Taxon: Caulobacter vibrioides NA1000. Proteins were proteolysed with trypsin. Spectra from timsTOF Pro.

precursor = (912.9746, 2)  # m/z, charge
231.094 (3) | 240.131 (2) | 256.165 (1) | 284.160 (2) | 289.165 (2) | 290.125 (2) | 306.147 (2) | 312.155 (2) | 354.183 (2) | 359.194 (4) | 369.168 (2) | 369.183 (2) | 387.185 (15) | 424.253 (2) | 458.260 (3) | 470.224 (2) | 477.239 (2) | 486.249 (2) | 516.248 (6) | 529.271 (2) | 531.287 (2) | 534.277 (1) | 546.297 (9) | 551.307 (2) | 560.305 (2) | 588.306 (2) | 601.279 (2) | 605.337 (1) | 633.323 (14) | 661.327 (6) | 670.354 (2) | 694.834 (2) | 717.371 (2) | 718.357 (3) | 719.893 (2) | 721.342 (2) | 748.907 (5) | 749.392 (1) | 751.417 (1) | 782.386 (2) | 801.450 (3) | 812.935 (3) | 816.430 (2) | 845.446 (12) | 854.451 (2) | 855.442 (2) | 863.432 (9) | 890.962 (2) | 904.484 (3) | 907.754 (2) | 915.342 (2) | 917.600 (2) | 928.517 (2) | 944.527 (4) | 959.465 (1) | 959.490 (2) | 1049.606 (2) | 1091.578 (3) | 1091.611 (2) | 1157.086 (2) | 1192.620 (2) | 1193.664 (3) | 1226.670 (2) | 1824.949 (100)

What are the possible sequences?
{"VTEGVFTFVAIDENRK": "99%"}

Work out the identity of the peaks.
ion	m/z
y4	546.297
y5	661.327
y7	845.446
y8	944.527
y9	1091.578
y10	1192.620
y11 2+	670.354
y12 2+	719.893
y14 2+	812.935
y15 2+	863.432
b4	387.185
b5	486.249
b6	633.323
y4-NH3	529.271
y10-NH3 2+	588.306
y15-H2O 2+	854.451
b3-H2O	312.155
b4-H2O	369.183
a4	359.194
a5	458.260
parent	1824.949